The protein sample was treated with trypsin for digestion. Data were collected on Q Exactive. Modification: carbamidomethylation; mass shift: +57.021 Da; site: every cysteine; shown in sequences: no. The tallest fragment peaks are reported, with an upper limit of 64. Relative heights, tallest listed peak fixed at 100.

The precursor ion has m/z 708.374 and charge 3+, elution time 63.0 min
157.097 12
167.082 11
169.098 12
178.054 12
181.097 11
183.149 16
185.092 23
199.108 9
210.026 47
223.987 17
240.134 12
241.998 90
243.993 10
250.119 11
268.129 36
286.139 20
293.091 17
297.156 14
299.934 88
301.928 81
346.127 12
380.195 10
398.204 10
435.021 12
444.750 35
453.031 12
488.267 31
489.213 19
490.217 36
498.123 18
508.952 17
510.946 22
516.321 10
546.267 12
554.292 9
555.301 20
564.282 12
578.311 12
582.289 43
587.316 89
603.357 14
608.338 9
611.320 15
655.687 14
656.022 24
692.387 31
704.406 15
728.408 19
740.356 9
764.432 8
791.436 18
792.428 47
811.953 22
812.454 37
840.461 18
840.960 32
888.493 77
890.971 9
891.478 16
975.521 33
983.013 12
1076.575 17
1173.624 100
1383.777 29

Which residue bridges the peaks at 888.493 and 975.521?
It works out to 87.028, which fits serine (S) (residue mass 87.032).

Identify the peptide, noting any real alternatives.
#1 ASPSTGPAAPIPTSPSTSGGRVK 0.99

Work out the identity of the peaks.
516.321 is y(5); 603.357 is y(6); 704.406 is y(7); 791.436 is y(8); 888.493 is y(9); 444.750 is y(9)++; 975.521 is y(10); 488.267 is y(10)++; 1076.575 is y(11); 1173.624 is y(12); 587.316 is y(12)++; 1383.777 is y(14); 692.387 is y(14)++; 811.953 is y(17)++; 840.461 is y(18)++; 890.971 is y(19)++; 983.013 is y(21)++; 655.687 is y(21)+++; 740.356 is b(9); 578.311 is y(12)-H2O++; 240.134 is PAA internal; 268.129 is PST-H2O internal; 286.139 is PST internal; 297.156 is GPAA internal; 656.022 is y(21)+++ 13C; 812.454 is y(17)++ 13C; 840.960 is y(18)++ 13C; 891.478 is y(19)++ 13C